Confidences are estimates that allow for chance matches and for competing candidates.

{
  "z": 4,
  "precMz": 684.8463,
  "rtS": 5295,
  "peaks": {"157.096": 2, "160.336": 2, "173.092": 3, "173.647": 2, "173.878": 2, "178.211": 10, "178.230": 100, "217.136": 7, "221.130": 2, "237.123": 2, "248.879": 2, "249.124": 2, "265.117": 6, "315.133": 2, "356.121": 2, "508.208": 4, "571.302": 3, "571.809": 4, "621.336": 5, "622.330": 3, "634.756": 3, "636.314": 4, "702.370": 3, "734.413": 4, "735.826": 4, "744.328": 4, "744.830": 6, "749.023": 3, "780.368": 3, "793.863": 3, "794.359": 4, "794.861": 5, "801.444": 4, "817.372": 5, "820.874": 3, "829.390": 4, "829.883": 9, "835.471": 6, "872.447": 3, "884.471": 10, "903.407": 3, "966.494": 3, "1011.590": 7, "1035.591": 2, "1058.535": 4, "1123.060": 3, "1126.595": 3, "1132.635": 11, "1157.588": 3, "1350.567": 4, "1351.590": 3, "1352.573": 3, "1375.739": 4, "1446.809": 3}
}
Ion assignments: 157.096 b2 | 621.336 y5 | 734.413 y6 | 793.863 b15-H2O(2+) | 794.359 b15-NH3(2+) | 794.861 b15-NH3(2+) M+1 | 835.471 y7 | 884.471 y16(2+) | 1035.591 y9 | 1058.535 b20(2+) | 1123.060 y20(2+) | 1132.635 y10 | 1375.739 y12 | 1446.809 y13
Interpretation: GVYTAAENYPSHADKPSITLVEAFR
Assignment confidence: high
Also possible: none in contention
Modified residues: none
Calculated mass: 2735.3555 Da
Bond coverage: 10 of 24
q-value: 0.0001
Residues the ladder does not order: G1-V2, Y3-A5, A6-Y9, P10-H12, D14-K15, S17-I18, V21-R25

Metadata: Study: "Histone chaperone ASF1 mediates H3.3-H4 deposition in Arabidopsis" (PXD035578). Organism: Arabidopsis thaliana. The study asks whether the Arabidopsis histone chaperone ASF1 works with the HIRA (H3.3) or CAF-1 (H3.1) deposition pathway. Immunoprecipitation-mass spectrometry of tagged ASF1A and ASF1B from inflorescences identified interacting proteins, alongside genetic, chromatin and transcriptomic analyses of asf1 mutants. The sample: strain: Col-0; method: IP-MS, 140 min gradient, Orbitrap. The digest was prepared with trypsin. Precursor fragmentation: HCD.